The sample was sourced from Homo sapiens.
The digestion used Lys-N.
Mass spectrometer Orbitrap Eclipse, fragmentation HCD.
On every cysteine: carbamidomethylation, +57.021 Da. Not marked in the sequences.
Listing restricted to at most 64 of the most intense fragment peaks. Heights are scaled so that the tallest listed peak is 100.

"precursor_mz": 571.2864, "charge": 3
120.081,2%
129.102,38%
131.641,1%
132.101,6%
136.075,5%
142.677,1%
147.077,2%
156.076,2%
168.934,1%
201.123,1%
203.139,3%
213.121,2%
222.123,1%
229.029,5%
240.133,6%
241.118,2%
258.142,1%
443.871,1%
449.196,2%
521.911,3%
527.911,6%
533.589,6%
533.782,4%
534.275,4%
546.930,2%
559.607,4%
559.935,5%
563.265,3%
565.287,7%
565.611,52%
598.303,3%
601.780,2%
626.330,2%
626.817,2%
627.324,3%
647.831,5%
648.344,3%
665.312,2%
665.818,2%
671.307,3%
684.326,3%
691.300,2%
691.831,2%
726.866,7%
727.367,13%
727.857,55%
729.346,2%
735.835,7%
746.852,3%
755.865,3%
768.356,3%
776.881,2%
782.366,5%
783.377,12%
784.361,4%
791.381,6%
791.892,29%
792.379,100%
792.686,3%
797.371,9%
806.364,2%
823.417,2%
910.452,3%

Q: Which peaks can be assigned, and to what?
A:
132.101 y(1)
203.139 y(2)
823.417 y(7)
910.452 y(8)
533.782 y(9)^2
598.303 y(10)^2
647.831 y(11)^2
727.857 y(12)^2
792.379 y(13)^2
258.142 b(2)
783.377 y(13)-18^2
240.133 b(2)-18
241.118 b(2)-17
784.361 b(6)-18
665.312 b(11)-17^2
746.852 b(12)-17^2
782.366 b(13)-17^2
565.287 precursor-18^3
565.611 precursor-17^3
136.075 imm. Y
665.818 b(11)-17^2+i

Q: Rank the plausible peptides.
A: KECVERSTAREYAL (near certain, 99%)

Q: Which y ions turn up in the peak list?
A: y1, y2, y7, y8, y9, y10, y11, y12 and y13.

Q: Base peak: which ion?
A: Peak m/z 792.379 -> y(13)^2: the last 13 residues (ECVERSTAREYAL), charge 2+.

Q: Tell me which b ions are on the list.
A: b2.

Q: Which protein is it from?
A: Serine/threonine-protein kinase DCLK1 (DCLK1, O15075), residues 405 to 418.